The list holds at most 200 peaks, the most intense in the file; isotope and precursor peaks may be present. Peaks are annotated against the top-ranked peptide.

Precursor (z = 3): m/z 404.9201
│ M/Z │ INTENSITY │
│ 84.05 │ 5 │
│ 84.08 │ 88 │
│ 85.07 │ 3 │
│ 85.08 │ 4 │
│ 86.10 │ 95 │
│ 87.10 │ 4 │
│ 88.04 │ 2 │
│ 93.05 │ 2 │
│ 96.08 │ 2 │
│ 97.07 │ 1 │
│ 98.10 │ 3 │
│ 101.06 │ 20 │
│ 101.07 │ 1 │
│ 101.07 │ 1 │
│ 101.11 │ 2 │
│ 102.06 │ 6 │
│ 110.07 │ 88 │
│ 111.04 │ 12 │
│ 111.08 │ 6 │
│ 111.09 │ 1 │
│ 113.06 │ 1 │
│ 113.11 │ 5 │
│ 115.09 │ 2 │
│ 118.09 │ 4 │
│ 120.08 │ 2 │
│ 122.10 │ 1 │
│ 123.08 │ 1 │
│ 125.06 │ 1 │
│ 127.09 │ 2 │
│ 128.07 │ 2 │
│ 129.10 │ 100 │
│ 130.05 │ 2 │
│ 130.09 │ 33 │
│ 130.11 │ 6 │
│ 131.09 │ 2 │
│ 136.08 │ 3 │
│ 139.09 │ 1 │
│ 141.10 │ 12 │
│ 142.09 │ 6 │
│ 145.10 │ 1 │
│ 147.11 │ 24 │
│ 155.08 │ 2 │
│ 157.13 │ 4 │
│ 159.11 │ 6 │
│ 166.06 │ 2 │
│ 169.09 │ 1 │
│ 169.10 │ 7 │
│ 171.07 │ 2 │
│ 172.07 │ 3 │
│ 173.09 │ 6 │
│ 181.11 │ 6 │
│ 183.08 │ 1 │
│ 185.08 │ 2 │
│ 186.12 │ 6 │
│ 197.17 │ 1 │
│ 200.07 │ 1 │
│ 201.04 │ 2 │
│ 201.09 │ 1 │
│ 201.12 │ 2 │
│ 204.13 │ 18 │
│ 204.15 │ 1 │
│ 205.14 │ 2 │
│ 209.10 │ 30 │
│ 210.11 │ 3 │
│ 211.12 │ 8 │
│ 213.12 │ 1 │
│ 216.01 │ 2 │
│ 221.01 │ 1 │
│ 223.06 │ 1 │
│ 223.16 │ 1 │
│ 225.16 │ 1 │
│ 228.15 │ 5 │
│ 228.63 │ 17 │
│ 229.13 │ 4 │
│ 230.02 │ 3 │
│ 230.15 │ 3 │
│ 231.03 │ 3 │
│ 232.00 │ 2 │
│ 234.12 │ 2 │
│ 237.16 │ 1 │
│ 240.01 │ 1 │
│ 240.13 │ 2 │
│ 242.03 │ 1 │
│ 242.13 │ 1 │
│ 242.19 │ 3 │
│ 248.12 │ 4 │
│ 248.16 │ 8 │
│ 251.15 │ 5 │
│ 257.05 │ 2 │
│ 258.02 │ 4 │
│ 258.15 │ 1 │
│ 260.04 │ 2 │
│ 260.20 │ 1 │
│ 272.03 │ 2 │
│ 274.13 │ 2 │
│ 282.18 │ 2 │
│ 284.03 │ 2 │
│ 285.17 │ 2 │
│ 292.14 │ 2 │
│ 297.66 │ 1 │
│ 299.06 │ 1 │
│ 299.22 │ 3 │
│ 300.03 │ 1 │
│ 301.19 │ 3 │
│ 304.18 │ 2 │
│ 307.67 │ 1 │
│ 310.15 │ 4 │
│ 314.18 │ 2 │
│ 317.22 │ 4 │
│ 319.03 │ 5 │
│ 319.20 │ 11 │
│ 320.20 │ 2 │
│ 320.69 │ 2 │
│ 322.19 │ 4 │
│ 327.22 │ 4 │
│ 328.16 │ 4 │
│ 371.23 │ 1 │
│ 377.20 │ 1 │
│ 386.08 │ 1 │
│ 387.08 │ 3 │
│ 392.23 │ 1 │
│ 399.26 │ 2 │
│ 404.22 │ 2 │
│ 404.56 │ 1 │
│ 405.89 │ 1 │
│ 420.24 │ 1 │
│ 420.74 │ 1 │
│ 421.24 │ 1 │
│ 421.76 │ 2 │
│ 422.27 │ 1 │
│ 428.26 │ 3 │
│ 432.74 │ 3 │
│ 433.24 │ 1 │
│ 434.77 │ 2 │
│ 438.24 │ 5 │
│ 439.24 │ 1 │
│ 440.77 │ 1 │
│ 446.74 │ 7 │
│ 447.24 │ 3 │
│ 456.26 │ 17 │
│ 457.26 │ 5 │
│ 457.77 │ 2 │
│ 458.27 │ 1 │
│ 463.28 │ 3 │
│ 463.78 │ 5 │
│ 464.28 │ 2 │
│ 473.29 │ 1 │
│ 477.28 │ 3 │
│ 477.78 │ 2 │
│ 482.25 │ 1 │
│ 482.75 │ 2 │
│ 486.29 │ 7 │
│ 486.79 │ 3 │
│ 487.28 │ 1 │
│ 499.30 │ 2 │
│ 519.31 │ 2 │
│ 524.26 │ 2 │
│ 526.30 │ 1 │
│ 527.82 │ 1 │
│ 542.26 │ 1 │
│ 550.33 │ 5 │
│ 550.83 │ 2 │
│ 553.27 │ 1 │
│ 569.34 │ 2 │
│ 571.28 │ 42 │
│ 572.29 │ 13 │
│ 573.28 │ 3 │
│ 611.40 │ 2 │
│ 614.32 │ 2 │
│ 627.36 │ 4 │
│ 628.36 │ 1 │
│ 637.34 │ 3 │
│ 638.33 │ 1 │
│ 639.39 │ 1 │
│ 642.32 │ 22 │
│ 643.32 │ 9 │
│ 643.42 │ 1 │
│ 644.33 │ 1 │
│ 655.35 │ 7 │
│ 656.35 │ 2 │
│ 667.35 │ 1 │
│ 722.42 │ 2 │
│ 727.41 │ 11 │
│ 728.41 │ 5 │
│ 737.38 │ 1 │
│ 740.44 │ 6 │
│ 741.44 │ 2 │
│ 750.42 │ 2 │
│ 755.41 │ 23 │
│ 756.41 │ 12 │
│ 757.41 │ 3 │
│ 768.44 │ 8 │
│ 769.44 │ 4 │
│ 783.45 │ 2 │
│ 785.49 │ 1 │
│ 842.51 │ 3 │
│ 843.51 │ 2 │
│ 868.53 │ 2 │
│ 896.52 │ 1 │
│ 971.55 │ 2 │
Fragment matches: no ion series assigned
Top candidate: unassigned

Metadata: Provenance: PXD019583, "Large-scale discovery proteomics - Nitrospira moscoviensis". Sample: Nitrospira moscoviensis. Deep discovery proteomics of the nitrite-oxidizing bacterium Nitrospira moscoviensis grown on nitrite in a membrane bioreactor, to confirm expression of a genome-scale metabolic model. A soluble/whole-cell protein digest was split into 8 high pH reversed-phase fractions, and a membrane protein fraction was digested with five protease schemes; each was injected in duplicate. The sample: strain: M-1; genome: NZ_CP011801.1; material: cells; medium: NOB mineral salts medium with nitrite; setting: membrane bioreactor, steady state; extract: membrane protein fraction (DDM solubilised). The proteins were cleaved with trypsin. Mass spectrometer used: Q Exactive.